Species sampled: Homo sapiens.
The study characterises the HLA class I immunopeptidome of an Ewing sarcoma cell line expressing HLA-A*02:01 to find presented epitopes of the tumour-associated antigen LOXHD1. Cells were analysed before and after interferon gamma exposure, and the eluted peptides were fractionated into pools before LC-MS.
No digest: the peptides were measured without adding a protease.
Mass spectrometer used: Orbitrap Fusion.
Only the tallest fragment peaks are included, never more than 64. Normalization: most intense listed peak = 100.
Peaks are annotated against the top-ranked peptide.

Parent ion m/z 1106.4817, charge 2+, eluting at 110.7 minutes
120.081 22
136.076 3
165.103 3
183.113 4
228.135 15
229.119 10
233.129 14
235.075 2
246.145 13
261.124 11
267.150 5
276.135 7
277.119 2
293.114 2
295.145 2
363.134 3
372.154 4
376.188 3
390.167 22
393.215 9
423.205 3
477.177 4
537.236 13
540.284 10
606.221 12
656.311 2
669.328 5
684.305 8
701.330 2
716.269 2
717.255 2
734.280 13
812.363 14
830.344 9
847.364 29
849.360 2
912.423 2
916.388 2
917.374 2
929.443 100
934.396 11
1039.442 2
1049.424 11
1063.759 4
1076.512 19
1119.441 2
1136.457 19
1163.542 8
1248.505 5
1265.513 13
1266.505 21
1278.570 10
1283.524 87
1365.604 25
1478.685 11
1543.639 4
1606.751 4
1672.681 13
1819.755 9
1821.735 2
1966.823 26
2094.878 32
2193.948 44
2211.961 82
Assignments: y2 at 246.15; y3 at 393.22; y4 at 540.28; y5 at 669.33; y7 at 929.44; y8 at 1076.51; y9 at 1163.54; y10 at 1278.57; y11 at 1365.60; y12 at 1478.69; y13 at 1606.75; b2 at 235.08; b3 at 363.13; b4 at 477.18; b5 at 606.22; b6 at 734.28; b7 at 847.36; b8 at 934.40; b9 at 1049.42; b10 at 1136.46; b11 at 1283.52; b13 at 1543.64; b14 at 1672.68; b15 at 1819.76; b16 at 1966.82; b17 at 2094.88; y2-H2O at 228.14; y2-NH3 at 229.12; y3-NH3 at 376.19; y7-NH3 at 912.42; b6-H2O at 716.27; b6-NH3 at 717.26; b7-NH3 at 830.34; b8-H2O at 916.39; b8-NH3 at 917.37; b11-H2O at 1265.51; b11-NH3 at 1266.51; prec at 2211.96; int. PY-CO at 233.13; int. PY at 261.12; int. FF-CO at 267.15; int. FQ at 276.14; int. EF at 277.12; int. YE at 293.11; int. FF at 295.15; int. QNE at 372.15; int. PYE at 390.17; int. FFQ at 423.21; int. FPYE at 537.24; int. PYEFF at 684.31; int. PYEFFQ at 812.36; imm(F) at 120.08; imm(Y) at 136.08
Peptide call: SM(+15.99)QNEQLSDSFPYEFFQV, 0.99
Modifications: oxidation on M2
Calculated monoisotopic mass: 2210.9467 Da
Matched intensity: 91%
Cleavages seen: 15 of 17
Protein: Proto-oncogene c-Rel (REL, Q04864)
Species: Homo sapiens
Observed mass: 2210.949 Da
Order not shown by the fragments: S1-M2, P12-Y13